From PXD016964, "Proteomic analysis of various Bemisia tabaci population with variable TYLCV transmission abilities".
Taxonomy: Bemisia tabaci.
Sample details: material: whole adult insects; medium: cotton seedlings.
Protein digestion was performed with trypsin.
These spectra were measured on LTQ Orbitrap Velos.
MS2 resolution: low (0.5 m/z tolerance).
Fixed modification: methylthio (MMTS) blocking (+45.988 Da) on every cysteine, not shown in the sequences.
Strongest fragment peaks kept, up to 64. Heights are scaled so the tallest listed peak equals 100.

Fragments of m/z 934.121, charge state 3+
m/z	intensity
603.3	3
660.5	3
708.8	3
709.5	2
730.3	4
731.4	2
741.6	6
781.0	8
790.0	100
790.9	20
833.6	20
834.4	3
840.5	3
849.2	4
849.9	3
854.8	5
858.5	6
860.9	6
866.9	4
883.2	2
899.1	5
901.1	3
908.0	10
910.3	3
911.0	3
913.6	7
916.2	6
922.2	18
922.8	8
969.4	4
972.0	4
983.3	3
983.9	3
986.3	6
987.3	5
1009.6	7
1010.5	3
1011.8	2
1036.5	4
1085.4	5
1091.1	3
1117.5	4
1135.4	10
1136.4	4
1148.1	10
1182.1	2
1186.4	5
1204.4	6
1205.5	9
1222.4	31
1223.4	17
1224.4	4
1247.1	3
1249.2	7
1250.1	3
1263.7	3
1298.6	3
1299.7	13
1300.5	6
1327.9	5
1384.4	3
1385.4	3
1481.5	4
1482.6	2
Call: TTTSDNYRPVSPPPTTVQQYEYQK, near certain
Calculated monoisotopic mass: 2799.3352 Da
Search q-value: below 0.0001
Taxon: Bemisia tabaci
Residues the ladder does not order: T3-S4, N6-Y7, R8-V10, P14-T15, Y20-E21, Y22-K24
What each peak is:
603.3	3	unknown
660.5	3	unknown
708.8	3	b13^2
709.5	2	unknown
730.3	4	y5
731.4	2	y5 13C
741.6	6	unknown
781.0	8	unknown
790.0	100	y13^2
790.9	20	unknown
833.6	20	y14^2
834.4	3	unknown
840.5	3	unknown
849.2	4	unknown
849.9	3	unknown
854.8	5	unknown
858.5	6	unknown
860.9	6	unknown
866.9	4	unknown
883.2	2	unknown
899.1	5	unknown
901.1	3	unknown
908.0	10	b17^2
910.3	3	unknown
911.0	3	unknown
913.6	7	unknown
916.2	6	unknown
922.2	18	b8-17 or y16-18^2
922.8	8	unknown
969.4	4	unknown
972.0	4	b18^2
983.3	3	unknown
983.9	3	unknown
986.3	6	y7
987.3	5	unknown
1009.6	7	y17^2
1010.5	3	unknown
1011.8	2	unknown
1036.5	4	unknown
1085.4	5	y8
1091.1	3	unknown
1117.5	4	unknown
1135.4	10	b10
1136.4	4	b10 13C
1148.1	10	y19^2
1182.1	2	b21^2
1186.4	5	y9
1204.4	6	unknown
1205.5	9	y20^2
1222.4	31	b11
1223.4	17	b11 13C
1224.4	4	unknown
1247.1	3	unknown
1249.2	7	unknown
1250.1	3	unknown
1263.7	3	unknown
1298.6	3	unknown
1299.7	13	y22^2
1300.5	6	unknown
1327.9	5	unknown
1384.4	3	unknown
1385.4	3	unknown
1481.5	4	unknown
1482.6	2	unknown